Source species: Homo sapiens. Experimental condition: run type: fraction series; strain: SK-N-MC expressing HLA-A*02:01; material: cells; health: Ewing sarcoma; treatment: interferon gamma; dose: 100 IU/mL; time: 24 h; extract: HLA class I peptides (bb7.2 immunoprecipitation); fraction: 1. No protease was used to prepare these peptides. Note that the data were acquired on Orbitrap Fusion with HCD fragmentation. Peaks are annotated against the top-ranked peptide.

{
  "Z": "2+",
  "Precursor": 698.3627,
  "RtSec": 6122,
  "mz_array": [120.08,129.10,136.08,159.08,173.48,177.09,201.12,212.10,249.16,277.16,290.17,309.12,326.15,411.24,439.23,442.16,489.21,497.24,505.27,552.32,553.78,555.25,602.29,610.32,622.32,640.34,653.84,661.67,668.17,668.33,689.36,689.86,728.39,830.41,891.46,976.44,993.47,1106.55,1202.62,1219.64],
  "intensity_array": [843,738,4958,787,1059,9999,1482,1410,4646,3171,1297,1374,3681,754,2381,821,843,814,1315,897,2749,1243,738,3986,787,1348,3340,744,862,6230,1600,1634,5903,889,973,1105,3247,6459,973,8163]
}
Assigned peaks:
  136.08 immonium Y
  159.08 y2-18
  177.09 y2
  201.12 internal LS
  212.10 internal PN
  249.16 a2
  277.16 b2
  290.17 y3
  326.15 internal PNN
  439.23 internal PNNL
  489.21 internal YPNN
  505.27 b4
  552.32 internal PNNLL
  640.34 a5
  668.33 b5
  689.36 precursor-18^2
  689.86 precursor-18^2 13C
  728.39 y7
  891.46 y8
  976.44 b8-17
  993.47 b8
  1106.55 b9
  1202.62 b10-17
  1219.64 b10
Hits:
1. YLLDYPNNLLSA, 99%
Calculated monoisotopic mass: 1394.7082 Da | Error: +1.9 ppm | Matched intensity: 77% | Cleavages seen: 6 of 11 | Species: Homo sapiens | Precursor neutral mass: 1394.711 Da | Stretches of unproven order: Y1-L2, L3-D4, P6-N8, S11-A12